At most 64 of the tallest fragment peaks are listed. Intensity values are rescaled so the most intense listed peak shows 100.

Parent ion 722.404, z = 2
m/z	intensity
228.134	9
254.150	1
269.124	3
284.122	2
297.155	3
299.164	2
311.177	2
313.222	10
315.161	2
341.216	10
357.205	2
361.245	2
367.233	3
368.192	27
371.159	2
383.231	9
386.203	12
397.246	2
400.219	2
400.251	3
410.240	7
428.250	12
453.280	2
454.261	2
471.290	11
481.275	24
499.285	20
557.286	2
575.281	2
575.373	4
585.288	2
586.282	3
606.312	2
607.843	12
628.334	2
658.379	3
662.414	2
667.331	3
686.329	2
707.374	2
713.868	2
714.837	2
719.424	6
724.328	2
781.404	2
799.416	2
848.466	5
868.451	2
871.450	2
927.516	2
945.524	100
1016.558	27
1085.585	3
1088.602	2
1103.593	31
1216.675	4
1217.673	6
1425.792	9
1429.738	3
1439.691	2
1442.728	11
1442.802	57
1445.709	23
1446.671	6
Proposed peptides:
1. AGVISAPEGSTLTLK: 0.99
Modifications: none; Monoisotopic mass: 1442.7981 Da; Intensity explained: 57%; Cleavages seen: 10 of 14; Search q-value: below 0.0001; From protein: Uncharacterized protein (Amuc_1985, B2UNT0); Residues the ladder does not order: A1-G2, T11-L12, T13-K15
Ion assignments:
361.25	y3
575.37	y5
662.41	y6
719.42	y7
848.47	y8
945.52	y9
1016.56	y10
1103.59	y11
1216.68	y12
658.38	y13++
228.13	b3
341.22	b4
428.25	b5
499.29	b6
927.52	y9-H2O
1085.59	y11-H2O
410.24	b5-H2O
481.28	b6-H2O
707.37	b8-H2O
313.22	a4
400.25	a5
471.29	a6
284.12	PEG internal
371.16	PEGS internal
585.29	PEGSTL internal
1217.67	y12 iso1

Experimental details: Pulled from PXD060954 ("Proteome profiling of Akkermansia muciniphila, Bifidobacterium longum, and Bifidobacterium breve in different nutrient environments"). The sample was taken from Akkermansia muciniphila ATCC BAA-835. Experimental condition: strain: ATCC BAA-835; treatment: monoculture; medium: BHI base medium; material: cell pellet; time: 24 h. The protein sample was treated with trypsin for digestion. The instrument used was timsTOF Pro.